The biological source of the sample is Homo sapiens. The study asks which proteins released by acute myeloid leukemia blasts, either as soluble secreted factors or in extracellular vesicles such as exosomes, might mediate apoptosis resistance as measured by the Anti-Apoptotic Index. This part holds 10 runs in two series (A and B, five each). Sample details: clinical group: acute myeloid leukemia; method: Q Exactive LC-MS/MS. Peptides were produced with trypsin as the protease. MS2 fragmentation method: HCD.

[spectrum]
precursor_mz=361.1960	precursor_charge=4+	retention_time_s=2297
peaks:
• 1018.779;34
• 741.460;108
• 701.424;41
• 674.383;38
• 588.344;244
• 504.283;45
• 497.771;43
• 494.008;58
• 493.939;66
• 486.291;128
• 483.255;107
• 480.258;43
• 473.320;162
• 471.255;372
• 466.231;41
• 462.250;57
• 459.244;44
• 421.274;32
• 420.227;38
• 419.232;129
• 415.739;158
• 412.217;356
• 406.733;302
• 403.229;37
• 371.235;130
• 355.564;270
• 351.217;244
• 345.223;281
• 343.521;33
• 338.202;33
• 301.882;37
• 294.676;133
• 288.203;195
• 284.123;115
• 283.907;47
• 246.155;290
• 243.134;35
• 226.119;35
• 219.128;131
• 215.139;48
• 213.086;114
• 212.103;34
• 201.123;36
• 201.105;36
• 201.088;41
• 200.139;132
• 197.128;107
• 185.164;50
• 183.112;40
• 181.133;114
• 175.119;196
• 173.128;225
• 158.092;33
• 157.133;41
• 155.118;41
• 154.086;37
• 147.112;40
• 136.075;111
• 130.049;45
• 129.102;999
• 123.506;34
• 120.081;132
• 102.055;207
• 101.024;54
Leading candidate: KAPDAEELDKVAR
Probability correct: 0.99
Formula: C61H104N18O22
Theoretical neutral mass: 1440.7573 Da
Precursor error: -1.6 ppm
Share of listed intensity explained: 49%
From protein: Carboxypeptidase A4 (CPA4, Q9UI42)
Protein positions: 324-336
Residues whose order the peaks leave open: K1-A2, P3-D4
Fragment annotation:
175.12  y1
246.16  y2
345.22  y3
473.32  y4
588.34  y5
294.68  y5²⁺
701.42  y6
351.22  y6²⁺
415.74  y7²⁺
480.26  y8²⁺
200.14  b2
412.22  b4
483.26  b5
158.09  y1-NH3
406.73  y7-H2O²⁺
471.26  y8-H2O²⁺
183.11  b2-NH3
466.23  b5-NH3
201.09  internal-AE
213.09  internal-PD
215.14  internal-EL-CO
243.13  internal-EL
284.12  internal-APD
102.06  E immonium